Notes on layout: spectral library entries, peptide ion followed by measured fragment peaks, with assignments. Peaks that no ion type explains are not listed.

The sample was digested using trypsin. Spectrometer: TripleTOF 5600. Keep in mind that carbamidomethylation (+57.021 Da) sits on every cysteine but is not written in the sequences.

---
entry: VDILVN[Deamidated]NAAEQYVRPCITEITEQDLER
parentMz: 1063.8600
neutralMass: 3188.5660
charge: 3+
masses: [328.186, 441.275, 540.337, 660.325, 802.379, 890.424, 929.972, 1003.492, 1011.488, 1075.535, 1140.066, 1268.103, 1325.615, 1430.708, 1603.754, 1759.876, 2350.125, 2421.165, 2633.201, 2749.305, 3189.568]
heights: [16.5, 21.8, 13.3, 3.5, 2.8, 4.2, 2.1, 2.5, 3.5, 2.5, 4.6, 7.7, 49.9, 11.8, 3.9, 8.8, 6.3, 7.2, 4.2, 23.6, 100.0]
annotation: ["b3", "b4", "b5", "y5", "y13^2", "y7", "y15^2", "y8", "y16^2", "y17^2", "y18^2", "y21^2", "y22^2", "b13", "y13", "y14", "y19", "y20", "y22-NH3", "y23", "precursor"]
Probability correct: 98%